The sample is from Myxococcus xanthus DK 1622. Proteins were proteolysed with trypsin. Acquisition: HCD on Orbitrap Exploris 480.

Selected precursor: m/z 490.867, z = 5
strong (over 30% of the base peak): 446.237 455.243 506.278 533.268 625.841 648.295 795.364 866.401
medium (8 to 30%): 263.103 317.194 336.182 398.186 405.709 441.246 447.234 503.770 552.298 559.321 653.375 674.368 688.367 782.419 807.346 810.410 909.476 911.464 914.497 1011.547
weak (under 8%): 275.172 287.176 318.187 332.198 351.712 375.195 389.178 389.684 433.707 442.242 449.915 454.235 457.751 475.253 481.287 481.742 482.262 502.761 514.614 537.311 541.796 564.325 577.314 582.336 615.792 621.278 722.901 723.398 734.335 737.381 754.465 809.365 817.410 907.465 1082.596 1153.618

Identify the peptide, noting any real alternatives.
KHASLTGDVPPPPAAPPDVKAEQK, near certain

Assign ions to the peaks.
275.172 (y2), 336.182 (b10 3+), 351.712 (y6 2+), 405.709 (b8 2+), 446.237 (b9-H2O 2+), 449.915 (y13 3+), 455.243 (b9 2+), 457.751 (y8 2+), 475.253 (y4), 482.262 (y14 3+), 503.770 (b10 2+), 506.278 (y9 2+), 514.614 (y15 3+), 537.311 (b5), 541.796 (y10 2+), 552.298 (b11 2+), 577.314 (y11 2+), 625.841 (y12 2+), 674.368 (y13 2+), 722.901 (y14 2+), 723.398 (y14 2+ isotope), 782.419 (a8), 810.410 (b8), 909.476 (b9), 914.497 (y8), 1011.547 (y9), 1153.618 (y11)
Probably co-isolated: LAFDSAEAR (2+), giving 332.198 (b3), 533.268 (y5), 648.295 (y6), 734.335 (b7), 795.364 (y7), 866.401 (y8)